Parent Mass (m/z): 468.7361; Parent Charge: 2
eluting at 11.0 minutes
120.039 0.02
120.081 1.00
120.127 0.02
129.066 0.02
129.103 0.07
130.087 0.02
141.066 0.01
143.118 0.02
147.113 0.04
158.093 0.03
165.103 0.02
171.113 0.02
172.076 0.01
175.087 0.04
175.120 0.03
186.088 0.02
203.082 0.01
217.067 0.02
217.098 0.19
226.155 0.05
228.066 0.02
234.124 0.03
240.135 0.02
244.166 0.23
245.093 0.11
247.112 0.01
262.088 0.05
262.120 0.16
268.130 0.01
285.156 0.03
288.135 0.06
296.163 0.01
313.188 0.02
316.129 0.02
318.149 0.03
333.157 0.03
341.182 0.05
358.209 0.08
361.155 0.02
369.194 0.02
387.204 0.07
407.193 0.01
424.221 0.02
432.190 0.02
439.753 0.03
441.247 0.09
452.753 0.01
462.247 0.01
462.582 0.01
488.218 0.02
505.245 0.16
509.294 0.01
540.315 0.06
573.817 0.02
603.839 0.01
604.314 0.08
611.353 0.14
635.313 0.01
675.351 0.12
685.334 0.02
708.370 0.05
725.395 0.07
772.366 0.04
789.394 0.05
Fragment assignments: Imm-F at 120.08 | y1-H2O at 129.10 | y1-NH3 at 130.09 | internal AV-CO at 143.12 | y1 at 147.11 | internal NA-CO at 158.09 | internal AV at 171.11 | internal NA at 186.09 | y2-H2O at 226.16 | a2 at 234.12 | y2 at 244.17 | b2-NH3 at 245.09 | internal VM(ox) at 247.11 | internal M(ox)N at 262.09 | b2 at 262.12 | internal NAV at 285.16 | b3-NH3 at 316.13 | internal AVM(ox) at 318.15 | b3 at 333.16 | y3-NH3 at 341.18 | y3 at 358.21 | internal VM(ox)N at 361.16 | internal NAVM(ox) at 432.19 | y4-CH4SO at 441.25 | y4-NH3 at 488.22 | y4 at 505.25 | y5-CH4SO at 540.32 | y5 at 604.31 | y6-CH4SO at 611.35 | y6 at 675.35 | y7-CH4SO at 725.40 | y7-NH3 at 772.37 | y7 at 789.39
Proposed sequence: FNAVM(ox)NPK [firm]
Molecular formula: C41H65N11O12S
Precursor mass error: +4.4 ppm
Cleavages seen: 7 of 7
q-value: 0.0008
Source protein: Transcriptional coactivator YAP1 (YAP1, P46937)
Observed mass: 935.458 Da

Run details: Origin (species): Homo sapiens. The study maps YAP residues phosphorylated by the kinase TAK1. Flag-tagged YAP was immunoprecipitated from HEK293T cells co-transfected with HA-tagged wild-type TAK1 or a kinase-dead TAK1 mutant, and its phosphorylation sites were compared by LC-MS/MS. Recorded for this sample: strain: HEK293T; material: cells; genotype: Flag-YAP with HA-TAK1 kinase-dead overexpression; extract: anti-Flag immunoprecipitate (YAP). Digestion of the proteins employed trypsin. Tandem mass spectra were obtained on LTQ Orbitrap Elite by means of HCD fragmentation.